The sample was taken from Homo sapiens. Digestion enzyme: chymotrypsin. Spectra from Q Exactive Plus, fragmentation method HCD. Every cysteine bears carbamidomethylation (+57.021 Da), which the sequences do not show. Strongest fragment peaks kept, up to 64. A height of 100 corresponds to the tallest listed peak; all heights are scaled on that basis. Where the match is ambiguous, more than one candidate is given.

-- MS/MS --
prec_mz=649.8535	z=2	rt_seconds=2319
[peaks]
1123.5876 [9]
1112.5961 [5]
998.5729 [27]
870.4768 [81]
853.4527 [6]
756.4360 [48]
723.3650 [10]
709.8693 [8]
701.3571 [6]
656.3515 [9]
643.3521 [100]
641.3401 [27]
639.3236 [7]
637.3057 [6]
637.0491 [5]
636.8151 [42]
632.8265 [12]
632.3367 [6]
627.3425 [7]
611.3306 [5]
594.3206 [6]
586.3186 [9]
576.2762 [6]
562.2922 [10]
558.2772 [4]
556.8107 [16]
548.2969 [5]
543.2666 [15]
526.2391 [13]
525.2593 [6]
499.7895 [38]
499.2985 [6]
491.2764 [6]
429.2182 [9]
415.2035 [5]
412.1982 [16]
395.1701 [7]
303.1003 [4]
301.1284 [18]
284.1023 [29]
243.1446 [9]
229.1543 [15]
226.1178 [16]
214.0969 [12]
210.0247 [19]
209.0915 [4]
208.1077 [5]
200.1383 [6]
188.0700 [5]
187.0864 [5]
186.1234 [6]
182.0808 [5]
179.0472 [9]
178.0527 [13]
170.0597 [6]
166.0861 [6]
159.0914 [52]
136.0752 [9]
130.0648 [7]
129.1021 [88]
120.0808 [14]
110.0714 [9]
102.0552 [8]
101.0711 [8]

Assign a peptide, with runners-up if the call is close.
WNKNIGSNRPL, 0.99

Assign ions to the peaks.
y6 (643.3521), y8 (870.4768), imm W (159.0914), y7 (756.4360), y9++ (499.7895), b2-NH3 (284.1023), y9 (998.5729), p-NH3++ (641.3401), b2 (301.1284), y10++ (556.8107), b3-NH3 (412.1982), b4 (543.2666), y2 (229.1543), b4-NH3 (526.2391), internal-NK (243.1446), b5 (656.3515), b5-NH3 (639.3236), y8-NH3 (853.4527), b4-H2O (525.2593), y4 (499.2985), y9-NH3++ (491.2764), internal-GSNR (415.2035), y10-NH3++ (548.2969)

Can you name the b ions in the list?
b2, b4 and b5.